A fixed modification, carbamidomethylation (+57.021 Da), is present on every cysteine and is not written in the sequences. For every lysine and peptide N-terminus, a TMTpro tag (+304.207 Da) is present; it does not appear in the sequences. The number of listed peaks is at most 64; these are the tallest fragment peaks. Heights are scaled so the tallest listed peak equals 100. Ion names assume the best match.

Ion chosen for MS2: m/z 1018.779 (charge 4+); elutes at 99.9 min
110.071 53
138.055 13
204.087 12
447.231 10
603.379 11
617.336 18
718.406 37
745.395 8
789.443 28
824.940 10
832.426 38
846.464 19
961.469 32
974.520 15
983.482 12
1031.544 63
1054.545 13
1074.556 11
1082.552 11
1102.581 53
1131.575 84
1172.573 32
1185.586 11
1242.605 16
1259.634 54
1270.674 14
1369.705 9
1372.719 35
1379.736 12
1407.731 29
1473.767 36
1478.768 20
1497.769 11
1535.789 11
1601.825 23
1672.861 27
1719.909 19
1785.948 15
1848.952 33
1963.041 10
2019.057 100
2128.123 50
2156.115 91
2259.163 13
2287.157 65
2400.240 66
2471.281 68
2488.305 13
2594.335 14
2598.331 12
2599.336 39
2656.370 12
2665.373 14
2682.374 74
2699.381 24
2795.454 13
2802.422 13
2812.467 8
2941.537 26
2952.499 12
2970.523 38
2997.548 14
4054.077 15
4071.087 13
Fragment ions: 447.231 [y4]; 617.336 [y6]; 745.395 [y7]; 832.426 [y8]; 961.469 [y9]; 1074.556 [y10]; 1131.575 [y11]; 1259.634 [y12]; 1372.719 [y13]; 1473.767 [y14]; 1601.825 [y15]; 1672.861 [y16]; 1785.948 [y17]; 2594.335 [y25]; 2665.373 [y26]; 2802.422 [y27]; 2970.523 [y29]; 603.379 [b3]; 718.406 [b4]; 789.443 [b5]; 846.464 [b6]; 974.520 [b7]; 1031.544 [b8]; 1102.581 [b9]; 1270.674 [b11]; 1407.731 [b12]; 1478.768 [b13]; 1535.789 [b14]; 824.940 [b15++]; 1719.909 [b16]; 1848.952 [b17]; 2019.057 [b19]; 2156.115 [b20]; 2287.157 [b21]; 2400.240 [b22]; 2471.281 [b23]; 2599.336 [b24]; 2941.537 [b27]; 1242.605 [y12-NH3]; 2952.499 [y29-H2O]; 2682.374 [b25-H2O]; 2795.454 [b26-H2O]; 1379.736 [a12]; 2128.123 [a20]; 2259.163 [a21]; 110.071 [H immonium]
Peptide candidates: {"GLQDAGQGAPAHAGLAELGHMLAQTLQGLESQGINTGR": 0.99}
Matched intensity: 86% | Bonds covered: 29 of 37 | From protein: Pre-B-cell leukemia transcription factor-interacting protein 1 (Pbxip1, A2VD12) | Precursor neutral mass: 4071.087 Da | Residues the ladder does not order: G1-Q3, P10-A11, L18-G19, G33-I34, N35-R38

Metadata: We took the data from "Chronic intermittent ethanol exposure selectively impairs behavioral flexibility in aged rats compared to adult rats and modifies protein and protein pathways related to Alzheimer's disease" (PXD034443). Sampled organism(s): Rattus norvegicus. Digest: trypsin. Acquired on Q Exactive HF.